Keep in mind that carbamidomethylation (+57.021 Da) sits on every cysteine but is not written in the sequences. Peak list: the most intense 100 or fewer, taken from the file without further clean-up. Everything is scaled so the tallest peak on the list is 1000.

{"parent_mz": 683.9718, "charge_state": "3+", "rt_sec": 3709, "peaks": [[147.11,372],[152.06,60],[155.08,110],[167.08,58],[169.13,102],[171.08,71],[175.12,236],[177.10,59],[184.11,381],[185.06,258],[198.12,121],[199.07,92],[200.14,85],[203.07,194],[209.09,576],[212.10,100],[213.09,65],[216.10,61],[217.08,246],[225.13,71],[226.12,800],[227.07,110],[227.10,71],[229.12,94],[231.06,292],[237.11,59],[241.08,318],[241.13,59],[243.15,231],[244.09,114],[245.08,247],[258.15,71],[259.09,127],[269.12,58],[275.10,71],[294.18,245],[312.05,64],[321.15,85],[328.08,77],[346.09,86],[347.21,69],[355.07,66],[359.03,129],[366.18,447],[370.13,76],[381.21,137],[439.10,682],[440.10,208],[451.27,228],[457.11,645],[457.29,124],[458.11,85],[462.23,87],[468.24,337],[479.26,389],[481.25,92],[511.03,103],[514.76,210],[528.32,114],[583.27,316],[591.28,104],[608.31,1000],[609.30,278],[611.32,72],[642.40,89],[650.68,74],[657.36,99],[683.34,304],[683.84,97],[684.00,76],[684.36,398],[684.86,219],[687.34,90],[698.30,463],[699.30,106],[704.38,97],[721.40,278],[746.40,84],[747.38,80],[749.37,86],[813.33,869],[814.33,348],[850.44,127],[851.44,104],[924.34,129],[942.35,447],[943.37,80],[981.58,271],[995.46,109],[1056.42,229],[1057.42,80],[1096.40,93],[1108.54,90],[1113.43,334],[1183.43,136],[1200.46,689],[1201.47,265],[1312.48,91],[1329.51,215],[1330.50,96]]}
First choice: NKPGPNIESGNEDDDSSFK
Confidence: 0.99
Mods: none
Molecular formula: C84H128N24O36
Mass error: +0.6 ppm
Backbone bonds with an ion: 14 of 18
Order not fixed by the main ion series: N1-K2, P3-N6
Fragment ions:
- 147.11: y1
- 294.18: y2
- 381.21: y3
- 468.24: y4
- 583.27: y5
- 698.30: y6
- 813.33: y7
- 1056.42: y9
- 1113.43: y10
- 1200.46: y11
- 1329.51: y12
- 243.15: b2
- 608.31: b6
- 721.40: b7
- 850.44: b8
- 1108.54: b11
- 1096.40: y10-NH3
- 1183.43: y11-NH3
- 1312.48: y12-NH3
- 225.13: b2-H2O
- 226.12: b2-NH3
- 704.38: b7-NH3
- 155.08: int(PG)
- 184.11: int(PN-CO)
- 185.06: int(DS-H2O)
- 199.07: int(ES-H2O)
- 203.07: int(DS)
- 212.10: int(PN)
- 216.10: int(NE-CO)
- 217.08: int(ES)
- 227.07: int(ED-H2O)
- 231.06: int(DD)
- 244.09: int(NE)
- 245.08: int(ED)
- 269.12: int(GPN)
- 346.09: int(DDD)
- 366.18: int(PGPN)
- 479.26: int(PGPNI)
- 699.30: y6 iso1
- 814.33: y7 iso1
- 851.44: b8 iso1
- 1057.42: y9 iso1
- 1201.47: y11 iso1
- 1330.50: y12 iso1

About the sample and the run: Organisms in this study: Macaca mulatta and Rattus norvegicus. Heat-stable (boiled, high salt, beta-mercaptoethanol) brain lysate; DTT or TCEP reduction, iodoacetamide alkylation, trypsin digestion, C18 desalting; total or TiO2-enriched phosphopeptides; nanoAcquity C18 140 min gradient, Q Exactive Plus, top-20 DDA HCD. Experimental condition: material: dorsolateral prefrontal cortex; time: 19.5 years of age; age group: aged, low tau phosphorylation; extract: heat-stable fraction, TiO2 phosphopeptide enrichment. Digestion of the proteins employed trypsin.